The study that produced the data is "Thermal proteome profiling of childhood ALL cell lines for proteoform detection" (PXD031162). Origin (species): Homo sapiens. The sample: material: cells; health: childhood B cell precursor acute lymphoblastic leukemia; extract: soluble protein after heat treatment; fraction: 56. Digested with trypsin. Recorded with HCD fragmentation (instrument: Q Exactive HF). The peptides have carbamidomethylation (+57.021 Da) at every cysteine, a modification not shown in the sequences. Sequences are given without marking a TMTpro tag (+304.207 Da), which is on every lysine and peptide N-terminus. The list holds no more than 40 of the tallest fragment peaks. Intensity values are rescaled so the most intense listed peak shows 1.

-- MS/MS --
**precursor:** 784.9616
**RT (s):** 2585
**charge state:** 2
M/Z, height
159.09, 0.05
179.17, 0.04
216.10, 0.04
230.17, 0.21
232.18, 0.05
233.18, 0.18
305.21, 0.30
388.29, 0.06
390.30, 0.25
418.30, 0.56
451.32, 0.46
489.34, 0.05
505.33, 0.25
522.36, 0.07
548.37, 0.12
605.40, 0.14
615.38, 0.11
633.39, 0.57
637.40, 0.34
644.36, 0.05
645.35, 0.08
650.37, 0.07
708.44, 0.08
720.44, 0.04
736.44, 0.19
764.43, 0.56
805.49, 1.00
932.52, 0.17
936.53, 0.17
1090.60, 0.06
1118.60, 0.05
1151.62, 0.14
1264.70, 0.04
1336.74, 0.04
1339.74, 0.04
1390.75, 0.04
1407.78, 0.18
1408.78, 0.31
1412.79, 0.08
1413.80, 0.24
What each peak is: y1 +K = 451.32, y2 +W = 637.40, y3 +A = 708.44, y4 +P = 805.49, y5 +M = 936.53, y7 +SQ = 1151.62, b1 +L = 418.30, b2 +S = 505.33, b3 +Q = 633.39, b4 +M = 764.43, b6 +PA = 932.52, b7 +W = 1118.60, b3-H2O = 615.38, a1 = 390.30, a3 = 605.40, a4 = 736.44, a7 = 1090.60, int SQ = 216.10, immonium W = 159.09, tag ion = 305.21
Likeliest peptide: LSQMPAWK
Confidence in the match: 99%
Not ruled out: n/a
Chemical formula: C60[13C]14H119N13[15N]4O17S
Mass error: +2.9 ppm
Intensity explained: 74%
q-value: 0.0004